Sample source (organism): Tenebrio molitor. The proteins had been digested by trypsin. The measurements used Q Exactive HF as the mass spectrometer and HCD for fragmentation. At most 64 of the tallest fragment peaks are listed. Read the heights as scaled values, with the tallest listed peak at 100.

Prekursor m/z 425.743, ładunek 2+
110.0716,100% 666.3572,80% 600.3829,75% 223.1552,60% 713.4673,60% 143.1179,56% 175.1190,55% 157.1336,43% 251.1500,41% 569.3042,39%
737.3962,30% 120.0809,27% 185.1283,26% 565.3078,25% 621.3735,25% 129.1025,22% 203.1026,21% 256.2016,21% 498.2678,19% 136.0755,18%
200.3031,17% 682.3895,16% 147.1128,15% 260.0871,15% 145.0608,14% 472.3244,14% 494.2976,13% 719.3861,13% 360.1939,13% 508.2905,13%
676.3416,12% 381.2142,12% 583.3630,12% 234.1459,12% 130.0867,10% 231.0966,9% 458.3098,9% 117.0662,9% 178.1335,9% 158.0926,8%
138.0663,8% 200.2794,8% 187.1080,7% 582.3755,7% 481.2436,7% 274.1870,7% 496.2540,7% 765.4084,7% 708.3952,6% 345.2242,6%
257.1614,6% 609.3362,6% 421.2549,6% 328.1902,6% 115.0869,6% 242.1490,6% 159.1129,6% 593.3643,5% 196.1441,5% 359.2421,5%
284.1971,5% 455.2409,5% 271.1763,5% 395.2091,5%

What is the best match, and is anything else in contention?
LATGSFVR
Est. probability: 99%
Next best: none

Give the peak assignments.
666.3572 -> y_6, 175.1190 -> y_1, 157.1336 -> a_2, 737.3962 -> y_7, 120.0809 -> Imm-F, 185.1283 -> b_2, 565.3078 -> y_5, 719.3861 -> y_7-H2O, 360.1939 -> y_7-H2O++, 508.2905 -> y_4, 158.0926 -> y_1-NH3, 274.1870 -> y_2, 257.1614 -> y_2-NH3, 421.2549 -> y_3

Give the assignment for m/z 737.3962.
m/z 737.3962 is labelled y_7, which refers to the last 7 residues (ATGSFVR), charge 1+.